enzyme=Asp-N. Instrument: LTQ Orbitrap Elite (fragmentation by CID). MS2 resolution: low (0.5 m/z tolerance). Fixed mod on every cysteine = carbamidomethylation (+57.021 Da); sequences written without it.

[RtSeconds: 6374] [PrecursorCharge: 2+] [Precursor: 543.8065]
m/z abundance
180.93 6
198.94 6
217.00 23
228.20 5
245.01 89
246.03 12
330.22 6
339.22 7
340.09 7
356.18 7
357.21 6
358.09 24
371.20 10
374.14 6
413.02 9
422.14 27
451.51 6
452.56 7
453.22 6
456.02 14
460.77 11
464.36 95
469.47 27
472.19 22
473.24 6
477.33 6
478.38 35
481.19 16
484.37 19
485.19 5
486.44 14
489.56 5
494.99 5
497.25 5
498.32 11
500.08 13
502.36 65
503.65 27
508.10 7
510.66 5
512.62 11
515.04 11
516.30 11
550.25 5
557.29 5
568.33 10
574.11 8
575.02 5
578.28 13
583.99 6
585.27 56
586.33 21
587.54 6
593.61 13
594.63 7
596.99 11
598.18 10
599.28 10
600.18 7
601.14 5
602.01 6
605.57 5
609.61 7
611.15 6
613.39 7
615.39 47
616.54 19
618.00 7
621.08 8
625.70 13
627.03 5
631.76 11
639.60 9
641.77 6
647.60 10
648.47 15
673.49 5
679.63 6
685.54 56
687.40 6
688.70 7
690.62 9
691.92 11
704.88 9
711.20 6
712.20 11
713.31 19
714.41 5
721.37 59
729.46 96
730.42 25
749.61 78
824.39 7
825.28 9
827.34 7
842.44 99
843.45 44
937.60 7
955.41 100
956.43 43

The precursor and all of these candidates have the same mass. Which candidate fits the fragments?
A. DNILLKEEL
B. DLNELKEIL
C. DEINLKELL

Answer: C (DEINLKELL).

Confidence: 90%
Other candidates: LENDLKELI, 5%
Matched peaks (first sequence): 374.14 -> y3 | 502.36 -> y4 | 615.39 -> y5 | 729.46 -> y6 | 486.44 -> y8^2+ | 245.01 -> b2 | 358.09 -> b3 | 472.19 -> b4 | 585.27 -> b5 | 713.31 -> b6 | 955.41 -> b8 | 478.38 -> b8^2+ | 217.00 -> a2 | 330.22 -> a3 | 557.29 -> a5 | 842.44 -> y7 or b7 | 473.24 -> b4 isotope | 586.33 -> b5 isotope | 616.54 -> y5 isotope | 714.41 -> b6 isotope | 730.42 -> y6 isotope | 956.43 -> b8 isotope